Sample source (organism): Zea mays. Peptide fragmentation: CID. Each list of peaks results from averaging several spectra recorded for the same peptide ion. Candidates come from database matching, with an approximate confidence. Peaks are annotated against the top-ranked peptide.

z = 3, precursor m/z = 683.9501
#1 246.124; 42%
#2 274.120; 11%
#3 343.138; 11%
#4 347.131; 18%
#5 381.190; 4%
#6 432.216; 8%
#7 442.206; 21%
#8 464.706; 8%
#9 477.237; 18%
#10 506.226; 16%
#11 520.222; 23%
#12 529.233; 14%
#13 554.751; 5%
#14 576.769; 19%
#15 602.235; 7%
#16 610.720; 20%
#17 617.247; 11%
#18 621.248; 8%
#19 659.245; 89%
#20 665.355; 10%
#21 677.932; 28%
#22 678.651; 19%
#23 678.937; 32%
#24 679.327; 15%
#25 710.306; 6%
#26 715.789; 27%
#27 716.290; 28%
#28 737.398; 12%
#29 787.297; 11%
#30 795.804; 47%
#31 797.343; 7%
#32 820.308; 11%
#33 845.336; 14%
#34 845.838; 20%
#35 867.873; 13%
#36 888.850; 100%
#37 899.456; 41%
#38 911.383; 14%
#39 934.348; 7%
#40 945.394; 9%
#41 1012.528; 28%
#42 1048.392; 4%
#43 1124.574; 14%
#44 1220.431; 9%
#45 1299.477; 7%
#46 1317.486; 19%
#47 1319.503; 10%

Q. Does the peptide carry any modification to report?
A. Yes. The peptide carries the following: carbamidomethylation on C1, carbamidomethylation on C5, carbamidomethylation on C12 and carbamidomethylation on C14.

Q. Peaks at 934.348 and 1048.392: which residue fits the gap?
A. Taking the difference yields 114.044, in agreement with asparagine (N), residue mass 114.043.

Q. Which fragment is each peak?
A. y6 = 820.308 | y7 = 934.348 | y8 = 1048.392 | y10 = 1220.431 | y10++ = 610.720 | y11 = 1317.486 | y11++ = 659.245 | y12++ = 715.789 | y13++ = 795.804 | y14++ = 845.336 | y15++ = 888.850 | y16++ = 945.394 | b2 = 274.120 | y11-H2O = 1299.477 | y13-NH3++ = 787.297 | b3-H2O = 343.138 | b4-H2O = 442.206 | b5-H2O = 602.235 | a2 = 246.124 | precursor-H2O+++ = 677.932 | internal SVC(cam) = 347.131 | y12++ isotope = 716.290 | y14++ isotope = 845.838

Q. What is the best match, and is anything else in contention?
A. C(cam)ISVC(cam)LPGDNNC(cam)SC(cam)THR (99%)

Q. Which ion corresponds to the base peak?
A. m/z 888.850, ion y15++, the last 15 residues (SVCLPGDNNCSCTHR), charge 2+.

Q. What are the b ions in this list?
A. b2.

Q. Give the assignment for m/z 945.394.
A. That peak, m/z 945.394, is y16++: the last 16 residues (ISVCLPGDNNCSCTHR), charge 2+.

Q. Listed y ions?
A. y6, y7, y8, y10, y11, y12, y13, y14, y15 and y16.